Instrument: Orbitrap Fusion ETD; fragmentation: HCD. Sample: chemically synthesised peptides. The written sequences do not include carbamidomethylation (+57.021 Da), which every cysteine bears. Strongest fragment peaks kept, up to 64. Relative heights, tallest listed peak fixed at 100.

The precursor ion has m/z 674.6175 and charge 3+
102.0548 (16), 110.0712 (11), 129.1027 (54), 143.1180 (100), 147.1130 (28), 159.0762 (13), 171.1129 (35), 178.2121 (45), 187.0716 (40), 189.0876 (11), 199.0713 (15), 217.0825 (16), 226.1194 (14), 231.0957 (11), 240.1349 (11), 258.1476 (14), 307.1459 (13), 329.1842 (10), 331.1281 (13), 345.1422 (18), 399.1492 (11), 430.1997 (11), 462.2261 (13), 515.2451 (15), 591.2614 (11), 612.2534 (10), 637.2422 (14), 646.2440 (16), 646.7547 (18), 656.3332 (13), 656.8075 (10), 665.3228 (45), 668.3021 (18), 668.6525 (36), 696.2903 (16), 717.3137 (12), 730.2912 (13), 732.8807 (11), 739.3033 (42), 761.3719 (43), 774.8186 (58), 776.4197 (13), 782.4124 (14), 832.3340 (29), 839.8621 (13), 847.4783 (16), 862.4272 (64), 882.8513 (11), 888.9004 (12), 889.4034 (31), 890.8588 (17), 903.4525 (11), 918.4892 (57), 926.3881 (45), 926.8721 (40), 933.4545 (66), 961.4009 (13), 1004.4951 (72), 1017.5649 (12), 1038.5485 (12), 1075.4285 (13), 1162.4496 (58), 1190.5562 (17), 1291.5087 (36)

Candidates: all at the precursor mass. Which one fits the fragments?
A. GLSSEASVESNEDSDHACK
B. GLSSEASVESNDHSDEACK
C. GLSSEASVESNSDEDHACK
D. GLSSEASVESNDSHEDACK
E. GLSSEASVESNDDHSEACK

Answer: A
Matched ions (b and y): 17 for A, 13 for B, 14 for C, 13 for D and 13 for E.

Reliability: 99%
Fragment annotation:
| m/z | ion |
|---|---|
| 102.0548 | Imm-E |
| 110.0712 | Imm-H |
| 129.1027 | y1-H2O |
| 143.1180 | a2 |
| 147.1130 | y1 |
| 171.1129 | b2 |
| 240.1349 | b3-H2O |
| 258.1476 | b3 |
| 307.1459 | y2 |
| 331.1281 | int(ESN) |
| 430.1997 | int(VESN) |
| 515.2451 | y4 |
| 612.2534 | y5-H2O |
| 637.2422 | y11-H2O++ |
| 646.2440 | y11++ |
| 646.7547 | y11++ M+1 |
| 717.3137 | y6 |
| 730.2912 | y13-H2O++ |
| 739.3033 | y13++ |
| 774.8186 | y14++ |
| 832.3340 | y7 |
| 882.8513 | y16++ |
| 926.3881 | y17++ |
| 961.4009 | y8 |
| 1075.4285 | y9 |
| 1162.4496 | y10 |
| 1190.5562 | b12 |
| 1291.5087 | y11 |